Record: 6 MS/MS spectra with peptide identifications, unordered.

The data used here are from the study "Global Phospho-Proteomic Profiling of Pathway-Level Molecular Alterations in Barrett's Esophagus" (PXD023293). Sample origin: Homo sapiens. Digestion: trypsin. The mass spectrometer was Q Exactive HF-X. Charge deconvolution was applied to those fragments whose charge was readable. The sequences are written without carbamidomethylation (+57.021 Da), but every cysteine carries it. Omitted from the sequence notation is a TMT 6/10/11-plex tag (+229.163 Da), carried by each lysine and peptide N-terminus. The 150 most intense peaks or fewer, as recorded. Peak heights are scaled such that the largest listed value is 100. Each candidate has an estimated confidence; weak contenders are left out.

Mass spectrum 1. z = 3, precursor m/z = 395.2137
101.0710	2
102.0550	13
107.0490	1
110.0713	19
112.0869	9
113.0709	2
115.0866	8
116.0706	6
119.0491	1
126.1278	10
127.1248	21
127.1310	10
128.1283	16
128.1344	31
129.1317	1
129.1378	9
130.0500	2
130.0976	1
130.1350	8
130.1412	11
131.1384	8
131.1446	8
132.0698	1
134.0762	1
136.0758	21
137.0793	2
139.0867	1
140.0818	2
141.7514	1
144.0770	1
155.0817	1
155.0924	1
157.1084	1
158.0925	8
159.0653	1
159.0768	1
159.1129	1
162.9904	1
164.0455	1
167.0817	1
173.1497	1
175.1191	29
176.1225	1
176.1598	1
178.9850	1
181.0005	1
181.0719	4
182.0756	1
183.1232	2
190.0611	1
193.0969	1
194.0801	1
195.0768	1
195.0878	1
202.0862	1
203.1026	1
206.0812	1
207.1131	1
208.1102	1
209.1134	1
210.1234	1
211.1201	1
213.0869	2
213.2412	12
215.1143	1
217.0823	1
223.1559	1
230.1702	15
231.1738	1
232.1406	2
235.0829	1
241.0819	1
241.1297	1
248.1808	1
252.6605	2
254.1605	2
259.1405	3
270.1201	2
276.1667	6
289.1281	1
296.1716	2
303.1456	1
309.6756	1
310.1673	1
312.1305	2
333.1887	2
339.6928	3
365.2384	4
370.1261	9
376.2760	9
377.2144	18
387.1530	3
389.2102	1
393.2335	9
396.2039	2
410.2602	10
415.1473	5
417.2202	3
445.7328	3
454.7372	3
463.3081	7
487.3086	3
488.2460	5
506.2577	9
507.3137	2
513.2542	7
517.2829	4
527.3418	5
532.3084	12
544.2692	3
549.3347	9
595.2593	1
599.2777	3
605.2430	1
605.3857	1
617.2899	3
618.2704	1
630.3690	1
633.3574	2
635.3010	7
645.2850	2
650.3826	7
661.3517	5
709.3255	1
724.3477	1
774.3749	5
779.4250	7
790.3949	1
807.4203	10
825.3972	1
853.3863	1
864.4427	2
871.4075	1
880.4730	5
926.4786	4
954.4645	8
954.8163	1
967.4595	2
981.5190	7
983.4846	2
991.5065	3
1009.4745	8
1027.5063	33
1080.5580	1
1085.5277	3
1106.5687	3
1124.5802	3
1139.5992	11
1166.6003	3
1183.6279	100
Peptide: YREETTR 99%
Bond coverage: 6 of 6
Marked peaks: 102.0550 imm. E | 112.0869 imm. R-NH3 | 126.1278 reporter ion | 127.1248 reporter ion | 127.1310 reporter ion | 128.1283 reporter ion | 128.1344 reporter ion | 129.1317 reporter ion | 129.1378 reporter ion | 130.1350 reporter ion | 130.1412 reporter ion | 131.1384 reporter ion | 131.1446 reporter ion | 136.0758 imm. Y | 137.0793 imm. Y 13C | 157.1084 y1-H2O | 158.0925 y1-NH3 | 175.1191 y1 | 176.1225 y1 13C | 230.1702 tag ion | 231.1738 tag ion 13C | 259.1405 y2-NH3 | 276.1667 y2 | 339.6928 b3^2 | 365.2384 a1 | 377.2144 y3 | 389.2102 p-H2O^3 | 393.2335 b1 | 445.7328 b5-H2O^2 | 454.7372 b5^2 | 488.2460 y4-H2O | 506.2577 y4 | 532.3084 b2-NH3 | 549.3347 b2 | 617.2899 y5-H2O | 618.2704 y5-NH3 | 635.3010 y5 | 650.3826 a3 | 661.3517 b3-NH3 | 774.3749 y6-NH3 | 779.4250 a4 | 790.3949 b4-NH3 | 807.4203 b4 | 991.5065 b6-H2O | 1183.6279 p

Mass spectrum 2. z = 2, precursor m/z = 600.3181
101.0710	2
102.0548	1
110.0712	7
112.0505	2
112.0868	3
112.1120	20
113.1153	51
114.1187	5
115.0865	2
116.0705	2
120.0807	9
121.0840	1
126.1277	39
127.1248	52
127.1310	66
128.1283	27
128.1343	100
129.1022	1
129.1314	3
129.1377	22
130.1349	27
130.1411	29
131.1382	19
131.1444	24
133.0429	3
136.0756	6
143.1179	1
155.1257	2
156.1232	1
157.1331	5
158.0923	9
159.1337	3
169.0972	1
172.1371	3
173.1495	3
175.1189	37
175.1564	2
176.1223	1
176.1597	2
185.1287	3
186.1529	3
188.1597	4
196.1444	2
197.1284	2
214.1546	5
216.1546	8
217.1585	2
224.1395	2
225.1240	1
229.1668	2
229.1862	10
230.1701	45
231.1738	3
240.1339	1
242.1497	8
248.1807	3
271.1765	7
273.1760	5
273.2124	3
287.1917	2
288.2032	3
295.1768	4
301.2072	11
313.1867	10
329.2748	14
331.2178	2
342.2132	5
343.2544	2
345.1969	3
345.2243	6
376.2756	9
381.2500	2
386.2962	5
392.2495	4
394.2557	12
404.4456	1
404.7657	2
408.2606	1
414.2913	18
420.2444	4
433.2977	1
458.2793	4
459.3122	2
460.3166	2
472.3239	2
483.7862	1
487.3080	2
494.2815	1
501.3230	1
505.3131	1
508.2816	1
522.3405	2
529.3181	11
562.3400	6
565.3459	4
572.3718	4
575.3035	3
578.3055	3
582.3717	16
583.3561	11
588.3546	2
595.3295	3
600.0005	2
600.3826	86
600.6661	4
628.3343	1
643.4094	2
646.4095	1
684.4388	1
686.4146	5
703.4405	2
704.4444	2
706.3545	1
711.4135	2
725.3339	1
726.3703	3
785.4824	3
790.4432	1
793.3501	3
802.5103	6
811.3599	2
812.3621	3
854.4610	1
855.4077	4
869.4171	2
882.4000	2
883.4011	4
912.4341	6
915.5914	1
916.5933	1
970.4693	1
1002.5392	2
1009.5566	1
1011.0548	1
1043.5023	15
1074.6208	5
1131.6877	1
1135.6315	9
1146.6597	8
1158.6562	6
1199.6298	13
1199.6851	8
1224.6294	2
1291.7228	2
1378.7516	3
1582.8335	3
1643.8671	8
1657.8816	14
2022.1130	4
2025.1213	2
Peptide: TYTMEGIR 90%
Bond coverage: 7 of 7
Marked peaks: 102.0548 imm. E | 112.0868 imm. R-NH3 | 126.1277 reporter ion | 127.1248 reporter ion | 127.1310 reporter ion | 128.1283 reporter ion | 128.1343 reporter ion | 129.1314 reporter ion | 129.1377 reporter ion | 130.1349 reporter ion | 130.1411 reporter ion | 131.1382 reporter ion | 131.1444 reporter ion | 136.0756 imm. Y | 158.0923 y1-NH3 | 175.1189 y1 | 176.1223 y1 13C | 230.1701 tag ion | 231.1738 tag ion 13C | 271.1765 y2-NH3 | 288.2032 y2 | 331.2178 b1 | 345.2243 y3 | 494.2815 b2 | 595.3295 b3 | 706.3545 y6 | 726.3703 b4 | 855.4077 b5 | 869.4171 y7 | 912.4341 b6 | 1199.6298 p

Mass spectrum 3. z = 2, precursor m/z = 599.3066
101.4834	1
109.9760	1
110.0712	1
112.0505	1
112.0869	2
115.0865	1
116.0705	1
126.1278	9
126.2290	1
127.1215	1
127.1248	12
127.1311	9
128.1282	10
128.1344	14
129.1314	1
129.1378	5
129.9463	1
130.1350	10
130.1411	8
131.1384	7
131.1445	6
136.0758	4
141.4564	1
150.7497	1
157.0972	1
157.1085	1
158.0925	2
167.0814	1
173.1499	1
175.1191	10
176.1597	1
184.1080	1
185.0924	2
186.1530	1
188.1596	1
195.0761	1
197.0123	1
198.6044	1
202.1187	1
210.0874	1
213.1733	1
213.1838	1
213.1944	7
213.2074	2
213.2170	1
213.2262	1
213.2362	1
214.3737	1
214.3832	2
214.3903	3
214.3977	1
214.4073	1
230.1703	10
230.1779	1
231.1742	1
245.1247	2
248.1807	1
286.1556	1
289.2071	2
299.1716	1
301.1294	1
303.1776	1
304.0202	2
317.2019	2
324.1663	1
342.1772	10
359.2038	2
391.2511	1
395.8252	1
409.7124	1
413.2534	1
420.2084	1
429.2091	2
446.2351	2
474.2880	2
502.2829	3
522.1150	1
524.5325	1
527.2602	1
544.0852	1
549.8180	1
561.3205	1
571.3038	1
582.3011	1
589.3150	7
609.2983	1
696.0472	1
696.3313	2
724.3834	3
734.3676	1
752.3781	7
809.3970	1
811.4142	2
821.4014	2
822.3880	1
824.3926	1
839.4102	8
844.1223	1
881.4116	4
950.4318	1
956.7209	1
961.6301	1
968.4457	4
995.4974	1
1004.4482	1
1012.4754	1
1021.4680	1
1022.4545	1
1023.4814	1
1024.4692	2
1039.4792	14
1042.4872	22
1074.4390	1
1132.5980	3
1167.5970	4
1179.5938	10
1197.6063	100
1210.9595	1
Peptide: SGQSYSPSR 99%
Bond coverage: 7 of 8
Marked peaks: 112.0869 imm. R-NH3 | 126.1278 reporter ion | 127.1215 reporter ion | 127.1248 reporter ion | 127.1311 reporter ion | 128.1282 reporter ion | 128.1344 reporter ion | 129.1314 reporter ion | 129.1378 reporter ion | 130.1350 reporter ion | 130.1411 reporter ion | 131.1384 reporter ion | 131.1445 reporter ion | 136.0758 imm. Y | 157.1085 y1-H2O | 158.0925 y1-NH3 | 175.1191 y1 | 230.1703 tag ion | 231.1742 tag ion 13C | 245.1247 y2-NH3 | 289.2071 a1 | 317.2019 b1 | 342.1772 y3-NH3 | 359.2038 y3 | 429.2091 y4-NH3 | 446.2351 y4 | 474.2880 a3 | 502.2829 b3 | 561.3205 a4 | 571.3038 b4-H2O | 589.3150 b4 | 609.2983 y5 | 696.3313 y6 | 724.3834 a5 | 734.3676 b5-H2O | 752.3781 b5 | 811.4142 a6 | 821.4014 b6-H2O | 822.3880 b6-NH3 | 824.3926 y7 | 839.4102 b6 | 881.4116 y8 | 1197.6063 p

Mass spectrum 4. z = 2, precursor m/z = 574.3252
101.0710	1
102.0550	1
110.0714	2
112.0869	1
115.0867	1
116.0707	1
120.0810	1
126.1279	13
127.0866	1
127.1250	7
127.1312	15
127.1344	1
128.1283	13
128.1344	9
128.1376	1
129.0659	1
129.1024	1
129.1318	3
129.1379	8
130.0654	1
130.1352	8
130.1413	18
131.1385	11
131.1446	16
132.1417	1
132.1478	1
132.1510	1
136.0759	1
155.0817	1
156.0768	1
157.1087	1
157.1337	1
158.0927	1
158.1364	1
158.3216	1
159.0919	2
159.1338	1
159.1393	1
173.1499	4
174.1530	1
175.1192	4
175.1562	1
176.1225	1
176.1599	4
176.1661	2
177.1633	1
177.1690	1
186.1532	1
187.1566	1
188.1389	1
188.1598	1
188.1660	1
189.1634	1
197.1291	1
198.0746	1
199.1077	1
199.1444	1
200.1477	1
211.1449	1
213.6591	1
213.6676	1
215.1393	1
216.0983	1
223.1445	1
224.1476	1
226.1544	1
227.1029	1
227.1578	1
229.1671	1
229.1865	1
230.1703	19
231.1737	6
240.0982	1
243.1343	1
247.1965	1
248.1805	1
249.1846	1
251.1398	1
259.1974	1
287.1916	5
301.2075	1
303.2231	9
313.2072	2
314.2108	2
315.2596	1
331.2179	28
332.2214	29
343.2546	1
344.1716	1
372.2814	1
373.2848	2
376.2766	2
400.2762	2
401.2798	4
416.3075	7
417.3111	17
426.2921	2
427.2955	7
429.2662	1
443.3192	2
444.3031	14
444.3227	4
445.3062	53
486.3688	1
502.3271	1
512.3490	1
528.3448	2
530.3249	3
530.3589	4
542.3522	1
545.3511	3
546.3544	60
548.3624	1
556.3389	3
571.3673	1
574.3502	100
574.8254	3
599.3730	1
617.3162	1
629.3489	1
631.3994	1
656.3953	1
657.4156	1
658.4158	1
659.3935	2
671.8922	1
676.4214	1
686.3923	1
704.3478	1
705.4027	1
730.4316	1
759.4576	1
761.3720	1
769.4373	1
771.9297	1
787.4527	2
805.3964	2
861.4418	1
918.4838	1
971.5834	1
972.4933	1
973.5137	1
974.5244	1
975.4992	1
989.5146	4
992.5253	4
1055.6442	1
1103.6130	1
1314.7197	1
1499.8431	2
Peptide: LTSQQWR 90%
Bond coverage: 6 of 6
Marked peaks: 101.0710 imm. Q | 112.0869 imm. R-NH3 | 126.1279 reporter ion | 127.1250 reporter ion | 127.1312 reporter ion | 127.1344 reporter ion | 128.1283 reporter ion | 128.1344 reporter ion | 128.1376 reporter ion | 129.1318 reporter ion | 129.1379 reporter ion | 130.1352 reporter ion | 130.1413 reporter ion | 131.1385 reporter ion | 131.1446 reporter ion | 132.1417 reporter ion 13C | 132.1478 reporter ion 13C | 157.1087 y1-H2O | 158.0927 y1-NH3 | 159.0919 imm. W | 175.1192 y1 | 176.1225 y1 13C | 230.1703 tag ion | 231.1737 tag ion 13C | 315.2596 a1 | 343.2546 b1 | 344.1716 y2-NH3 | 416.3075 a2 | 426.2921 b2-H2O | 444.3031 b2 | 617.3162 y4 | 631.3994 a4 | 659.3935 b4 | 704.3478 y5 | 759.4576 a5 | 769.4373 b5-H2O | 787.4527 b5 | 805.3964 y6

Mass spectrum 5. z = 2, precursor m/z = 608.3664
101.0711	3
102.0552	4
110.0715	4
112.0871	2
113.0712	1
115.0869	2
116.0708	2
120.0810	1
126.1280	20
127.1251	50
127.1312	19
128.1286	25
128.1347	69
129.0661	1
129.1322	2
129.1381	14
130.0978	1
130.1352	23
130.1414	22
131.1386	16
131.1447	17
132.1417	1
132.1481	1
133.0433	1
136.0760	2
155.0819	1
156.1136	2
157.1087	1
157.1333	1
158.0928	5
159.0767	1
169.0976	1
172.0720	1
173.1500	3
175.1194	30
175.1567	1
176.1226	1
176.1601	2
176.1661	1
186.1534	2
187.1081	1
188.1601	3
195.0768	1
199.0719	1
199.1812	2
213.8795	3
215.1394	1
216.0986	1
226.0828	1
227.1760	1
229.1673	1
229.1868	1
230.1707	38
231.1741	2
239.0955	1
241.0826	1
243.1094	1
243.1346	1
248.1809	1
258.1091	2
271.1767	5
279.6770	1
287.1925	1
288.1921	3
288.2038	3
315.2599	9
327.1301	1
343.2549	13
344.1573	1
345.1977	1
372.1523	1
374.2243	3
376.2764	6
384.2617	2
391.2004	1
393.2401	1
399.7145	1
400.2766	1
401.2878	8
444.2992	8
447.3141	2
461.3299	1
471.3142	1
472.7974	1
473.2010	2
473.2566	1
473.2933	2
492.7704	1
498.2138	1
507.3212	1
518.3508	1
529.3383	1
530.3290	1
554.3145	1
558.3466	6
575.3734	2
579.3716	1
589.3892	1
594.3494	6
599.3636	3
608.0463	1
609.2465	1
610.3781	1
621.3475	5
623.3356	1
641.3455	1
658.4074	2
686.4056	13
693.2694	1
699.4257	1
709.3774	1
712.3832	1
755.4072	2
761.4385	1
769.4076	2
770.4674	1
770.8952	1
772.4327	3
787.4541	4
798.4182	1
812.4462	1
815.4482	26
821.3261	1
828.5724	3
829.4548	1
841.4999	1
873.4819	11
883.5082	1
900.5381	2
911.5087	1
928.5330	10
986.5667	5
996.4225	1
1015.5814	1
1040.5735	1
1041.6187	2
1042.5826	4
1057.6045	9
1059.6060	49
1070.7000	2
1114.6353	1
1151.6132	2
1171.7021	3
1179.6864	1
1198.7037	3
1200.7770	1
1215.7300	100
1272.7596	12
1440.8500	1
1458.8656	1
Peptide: LTNQELLR 99%
Bond coverage: 7 of 7
Marked peaks: 101.0711 imm. Q | 102.0552 imm. E | 112.0871 imm. R-NH3 | 126.1280 reporter ion | 127.1251 reporter ion | 127.1312 reporter ion | 128.1286 reporter ion | 128.1347 reporter ion | 129.1322 reporter ion | 129.1381 reporter ion | 130.1352 reporter ion | 130.1414 reporter ion | 131.1386 reporter ion | 131.1447 reporter ion | 132.1417 reporter ion 13C | 132.1481 reporter ion 13C | 157.1087 y1-H2O | 158.0928 y1-NH3 | 175.1194 y1 | 176.1226 y1 13C | 230.1707 tag ion | 231.1741 tag ion 13C | 271.1767 y2-NH3 | 288.2038 y2 | 315.2599 a1 | 343.2549 b1 | 344.1573 int. TNQ | 372.1523 int. NQE | 384.2617 y3-NH3 | 401.2878 y3 | 444.2992 b2 | 473.2010 int. TNQE | 530.3290 y4 | 558.3466 b3 | 599.3636 p-H2O^2 | 658.4074 a4 | 686.4056 b4 | 755.4072 y6-NH3 | 772.4327 y6 | 787.4541 a5 | 798.4182 b5-NH3 | 815.4482 b5 | 873.4819 y7 | 900.5381 a6 | 911.5087 b6-NH3 | 928.5330 b6 | 1041.6187 b7 | 1215.7300 p

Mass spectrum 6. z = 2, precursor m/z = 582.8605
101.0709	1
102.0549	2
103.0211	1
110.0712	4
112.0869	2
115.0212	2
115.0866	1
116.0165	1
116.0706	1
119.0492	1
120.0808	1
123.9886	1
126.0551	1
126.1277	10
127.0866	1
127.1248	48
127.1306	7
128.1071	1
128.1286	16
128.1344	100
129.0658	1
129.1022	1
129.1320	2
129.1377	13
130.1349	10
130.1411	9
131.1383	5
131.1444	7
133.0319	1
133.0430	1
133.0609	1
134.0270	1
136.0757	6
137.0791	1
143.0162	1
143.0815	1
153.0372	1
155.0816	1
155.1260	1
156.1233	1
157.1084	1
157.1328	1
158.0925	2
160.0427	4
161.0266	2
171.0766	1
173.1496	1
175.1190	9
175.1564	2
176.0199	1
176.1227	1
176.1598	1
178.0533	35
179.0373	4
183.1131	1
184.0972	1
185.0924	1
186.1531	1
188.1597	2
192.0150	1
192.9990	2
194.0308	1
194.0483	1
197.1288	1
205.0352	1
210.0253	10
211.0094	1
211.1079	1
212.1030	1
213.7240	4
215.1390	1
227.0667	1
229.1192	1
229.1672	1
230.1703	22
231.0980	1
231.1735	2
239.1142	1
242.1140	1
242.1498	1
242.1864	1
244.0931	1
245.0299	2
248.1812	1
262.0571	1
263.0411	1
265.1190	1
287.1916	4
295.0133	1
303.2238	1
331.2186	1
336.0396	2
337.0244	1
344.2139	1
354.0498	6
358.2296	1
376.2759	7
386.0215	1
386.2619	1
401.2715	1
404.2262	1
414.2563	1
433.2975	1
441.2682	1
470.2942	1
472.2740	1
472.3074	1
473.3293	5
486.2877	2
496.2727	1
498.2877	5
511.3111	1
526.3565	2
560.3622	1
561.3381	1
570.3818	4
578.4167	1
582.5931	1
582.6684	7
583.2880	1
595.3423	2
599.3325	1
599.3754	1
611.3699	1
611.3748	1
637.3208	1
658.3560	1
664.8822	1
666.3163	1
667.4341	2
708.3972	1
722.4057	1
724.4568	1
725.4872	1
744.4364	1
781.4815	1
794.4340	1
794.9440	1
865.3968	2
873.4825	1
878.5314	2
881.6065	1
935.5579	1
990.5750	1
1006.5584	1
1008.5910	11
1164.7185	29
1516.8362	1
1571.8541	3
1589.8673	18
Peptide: GPGGPPPK 90%
Bond coverage: 7 of 7
Marked peaks: 126.1277 reporter ion | 127.1248 reporter ion | 127.1306 reporter ion | 128.1286 reporter ion | 128.1344 reporter ion | 129.1320 reporter ion | 129.1377 reporter ion | 130.1349 reporter ion | 130.1411 reporter ion | 131.1383 reporter ion | 131.1444 reporter ion | 230.1703 tag ion | 231.1735 tag ion 13C | 287.1916 b1 | 376.2759 y1 | 441.2682 b3 | 470.2942 a4 | 473.3293 y2 | 498.2877 b4 | 570.3818 y3 | 595.3423 b5 | 667.4341 y4 | 724.4568 y5 | 781.4815 y6 | 878.5314 y7 | 1164.7185 p